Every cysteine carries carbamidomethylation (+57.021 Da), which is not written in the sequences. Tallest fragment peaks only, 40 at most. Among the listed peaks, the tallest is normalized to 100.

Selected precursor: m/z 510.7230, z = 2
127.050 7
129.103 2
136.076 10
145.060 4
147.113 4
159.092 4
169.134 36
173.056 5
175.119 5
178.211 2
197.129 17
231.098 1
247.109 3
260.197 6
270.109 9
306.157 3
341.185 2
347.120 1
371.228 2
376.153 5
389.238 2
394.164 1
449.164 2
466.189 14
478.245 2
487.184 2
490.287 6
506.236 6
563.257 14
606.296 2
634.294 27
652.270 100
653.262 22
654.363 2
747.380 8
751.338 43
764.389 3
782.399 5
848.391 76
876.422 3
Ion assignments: 175.119: y1 +R, 306.157: y2 +M, 466.189: y3 +C, 652.270: y4 +W, 751.338: y5 +V, 848.391: y6 +P, 173.056: b2 +GD, 270.109: b3 +P, 449.164: y3-17, 145.060: a2, 169.134: PV-28 internal, 197.129: PV internal, 347.120: WC internal, 159.092: imm(W)
Call: GDPVWCMR, 99%
Elemental formula: C43H65N13O12S2; Calculated monoisotopic mass: 1019.4317 Da; Bond coverage: 6 of 7; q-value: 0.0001; Protein match: N-terminal acetyltransferase B complex subunit MDM20 homolog (LOC113502879, A0A7E5WIA1); Taxon: Trichoplusia ni; Observed mass: 1019.431 Da

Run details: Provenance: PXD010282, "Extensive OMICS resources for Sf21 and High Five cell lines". The study covers Spodoptera frugiperda and Trichoplusia ni. Sample conditions: strain: High Five; material: cells; extract: tryptic peptides, high pH reversed-phase prefractionated; method: MaxQuant Andromeda peak list, HCD FTMS. The digest was prepared with trypsin. Fragments with a clear isotope pattern were recalculated as singly charged ions.